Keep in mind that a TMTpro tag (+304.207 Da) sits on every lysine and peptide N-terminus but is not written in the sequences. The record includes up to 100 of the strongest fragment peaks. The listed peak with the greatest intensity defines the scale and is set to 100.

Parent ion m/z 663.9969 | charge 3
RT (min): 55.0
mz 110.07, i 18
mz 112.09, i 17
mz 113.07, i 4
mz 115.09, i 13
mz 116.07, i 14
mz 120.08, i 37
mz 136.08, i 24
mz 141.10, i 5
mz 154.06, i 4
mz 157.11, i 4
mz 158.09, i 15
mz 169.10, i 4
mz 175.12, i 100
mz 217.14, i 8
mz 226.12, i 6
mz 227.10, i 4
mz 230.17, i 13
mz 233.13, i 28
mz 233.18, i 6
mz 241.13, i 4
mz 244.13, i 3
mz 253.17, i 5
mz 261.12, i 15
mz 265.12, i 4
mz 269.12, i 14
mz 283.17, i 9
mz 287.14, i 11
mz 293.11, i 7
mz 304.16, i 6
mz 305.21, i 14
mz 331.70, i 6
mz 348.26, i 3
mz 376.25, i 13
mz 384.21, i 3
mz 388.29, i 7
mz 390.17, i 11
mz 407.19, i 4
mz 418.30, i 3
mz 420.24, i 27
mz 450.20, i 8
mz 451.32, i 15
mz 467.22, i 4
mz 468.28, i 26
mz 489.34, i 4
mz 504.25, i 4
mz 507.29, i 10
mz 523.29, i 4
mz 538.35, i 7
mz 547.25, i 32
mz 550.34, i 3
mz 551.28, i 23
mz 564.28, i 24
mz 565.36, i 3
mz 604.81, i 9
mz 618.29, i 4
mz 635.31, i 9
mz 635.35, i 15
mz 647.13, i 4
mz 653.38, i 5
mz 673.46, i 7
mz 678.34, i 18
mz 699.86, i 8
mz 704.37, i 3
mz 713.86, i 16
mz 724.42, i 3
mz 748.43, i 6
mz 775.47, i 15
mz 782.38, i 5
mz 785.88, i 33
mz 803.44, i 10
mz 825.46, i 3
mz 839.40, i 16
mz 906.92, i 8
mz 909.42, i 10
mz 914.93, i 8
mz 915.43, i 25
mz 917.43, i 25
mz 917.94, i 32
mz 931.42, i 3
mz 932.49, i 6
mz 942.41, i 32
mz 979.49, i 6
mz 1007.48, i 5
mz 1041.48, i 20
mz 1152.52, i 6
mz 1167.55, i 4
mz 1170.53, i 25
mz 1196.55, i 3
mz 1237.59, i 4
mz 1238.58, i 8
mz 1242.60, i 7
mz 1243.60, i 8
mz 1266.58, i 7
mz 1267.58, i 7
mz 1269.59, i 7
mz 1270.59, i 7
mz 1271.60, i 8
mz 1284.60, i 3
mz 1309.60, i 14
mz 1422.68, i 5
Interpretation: DMIREVCGFAPYER
Probability correct: 0.99
Lower-ranked matches: none
PTMs: only the fixed ones; Molecular formula: C81[13C]7H137N21[15N]2O25S2; Precursor mass error: -4.2 ppm; Bonds covered: 12 of 13; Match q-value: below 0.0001; Protein match: Large ribosomal subunit protein eL36 (RPL36, Q9Y3U8); Organism: Homo sapiens; Observed mass: 1988.969 Da
Matched peaks:
112.09	immonium R-NH3
120.08	immonium F
136.08	immonium Y
141.10	int. AP-CO
157.11	y1-H2O
158.09	y1-NH3
169.10	int. AP
175.12	y1
233.13	int. PY-CO
261.12	int. PY
265.12	int. YE-CO
287.14	y2-NH3
293.11	int. YE
304.16	y2
305.21	intact tag
390.17	int. PYE
420.24	b1
450.20	y3-NH3
467.22	y3
523.29	a2
547.25	y4-NH3
551.28	b2
564.28	y4
604.81	b8++
618.29	y5-NH3
635.31	y5
678.34	b9++
713.86	b10++
782.38	y6
785.88	y13++
803.44	b4-NH3
839.40	y7
942.41	y8
1041.48	y9
1152.52	y10-H2O
1170.53	y10
1309.60	y11-NH3
1422.68	y12-NH3

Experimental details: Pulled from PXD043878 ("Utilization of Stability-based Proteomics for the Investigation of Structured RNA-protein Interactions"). Organism of origin: Homo sapiens. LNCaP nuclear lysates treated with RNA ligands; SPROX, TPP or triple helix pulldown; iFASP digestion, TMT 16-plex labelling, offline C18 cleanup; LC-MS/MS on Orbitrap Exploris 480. Sample details: strain: LNCaP; material: nuclear lysate. The proteins underwent trypsin digestion. Instrument used: Orbitrap Exploris 480. Fragmentation used: HCD.